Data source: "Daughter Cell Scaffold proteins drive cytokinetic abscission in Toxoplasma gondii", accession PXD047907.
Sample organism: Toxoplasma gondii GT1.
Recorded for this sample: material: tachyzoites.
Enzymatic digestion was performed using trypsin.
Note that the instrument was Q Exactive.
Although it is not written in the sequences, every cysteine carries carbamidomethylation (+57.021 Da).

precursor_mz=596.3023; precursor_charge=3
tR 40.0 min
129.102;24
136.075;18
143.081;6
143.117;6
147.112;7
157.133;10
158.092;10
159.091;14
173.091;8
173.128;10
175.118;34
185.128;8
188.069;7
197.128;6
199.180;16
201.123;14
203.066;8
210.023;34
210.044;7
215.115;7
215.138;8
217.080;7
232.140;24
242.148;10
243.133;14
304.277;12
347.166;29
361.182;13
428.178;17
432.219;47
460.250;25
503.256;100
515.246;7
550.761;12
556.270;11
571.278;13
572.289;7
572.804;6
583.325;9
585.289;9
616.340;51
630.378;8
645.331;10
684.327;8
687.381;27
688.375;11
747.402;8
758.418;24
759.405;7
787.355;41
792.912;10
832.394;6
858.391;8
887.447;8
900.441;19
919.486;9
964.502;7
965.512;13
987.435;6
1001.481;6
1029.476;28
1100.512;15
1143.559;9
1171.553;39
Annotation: int AA (143.081), int AL-CO (157.133), y1-NH3 (158.092), y1 (175.118), int AL (185.128), b2 (203.066), y2-NH3 (215.115), int LE-CO (215.138), y2 (232.140), int LE (243.133), y3 (361.182), y4 (432.219), y5 (503.256), b9++ (515.246), b10++ (550.761), y6 (616.340), y7 (687.381), y8 (758.418), b7 (787.355), y15++ (792.912), y9 (887.447), b8 (900.441), a9 (1001.481), b9 (1029.476), b10 (1100.512), a11 (1143.559), b11 (1171.553)
What it could be: {"SDADRLEIEAALAAEGR": 0.99}
Error: -0.4 ppm
Bond coverage: 11 of 16
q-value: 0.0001
Protein: glycine--tRNA ligase (TGGT1_256990, S7UYX0)
Residues: 562-578
Measured neutral mass: 1785.885 Da
Order not fixed by the main ion series: S1-D2, A3-E7